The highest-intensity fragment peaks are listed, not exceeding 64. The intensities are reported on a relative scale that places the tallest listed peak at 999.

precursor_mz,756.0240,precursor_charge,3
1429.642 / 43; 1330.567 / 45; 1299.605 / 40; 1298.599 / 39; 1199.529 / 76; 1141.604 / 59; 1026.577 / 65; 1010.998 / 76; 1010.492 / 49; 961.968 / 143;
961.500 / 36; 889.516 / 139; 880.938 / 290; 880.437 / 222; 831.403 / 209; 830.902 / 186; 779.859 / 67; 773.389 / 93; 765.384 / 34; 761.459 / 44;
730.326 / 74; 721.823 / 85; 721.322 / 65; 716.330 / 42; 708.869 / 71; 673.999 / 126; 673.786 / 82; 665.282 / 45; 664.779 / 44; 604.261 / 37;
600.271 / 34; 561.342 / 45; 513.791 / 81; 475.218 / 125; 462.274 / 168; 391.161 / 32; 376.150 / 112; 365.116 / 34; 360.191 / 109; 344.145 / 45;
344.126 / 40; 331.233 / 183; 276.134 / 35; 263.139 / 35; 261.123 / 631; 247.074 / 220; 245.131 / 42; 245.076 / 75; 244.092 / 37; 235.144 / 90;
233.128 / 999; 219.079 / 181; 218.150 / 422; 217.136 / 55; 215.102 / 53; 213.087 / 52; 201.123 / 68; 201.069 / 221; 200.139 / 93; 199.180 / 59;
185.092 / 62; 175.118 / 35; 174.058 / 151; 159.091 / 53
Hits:
1) MDPYVDEFQDHGASLVMIAK - 99%
Intensity explained: 51%; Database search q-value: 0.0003; Stretches of unproven order: M1-D2, F8-Q9, G12-A13, S14-L15, A19-K20
Ions assigned:
y2	218.150
y3	331.233
y4	462.274
y5	561.342
y7	761.459
y9	889.516
y10	1026.577
y10++	513.791
y11	1141.604
y13++	708.869
y14++	773.389
y15++	830.902
y16++	880.437
y17++	961.968
y18++	1010.492
y18+++	673.999
b2	247.074
b3	344.126
y2-H2O	200.139
y2-NH3	201.123
a2	219.079
VDE internal	344.145
PYV internal	360.191
DPY internal	376.150
FQD internal	391.161
DPYV internal	475.218
PYVDE internal	604.261
y15++ isotope	831.403
y16++ isotope	880.938
y18++ isotope	1010.998

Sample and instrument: Proteolysis was carried out with trypsin. Instrument = Q Exactive; fragmentation = HCD.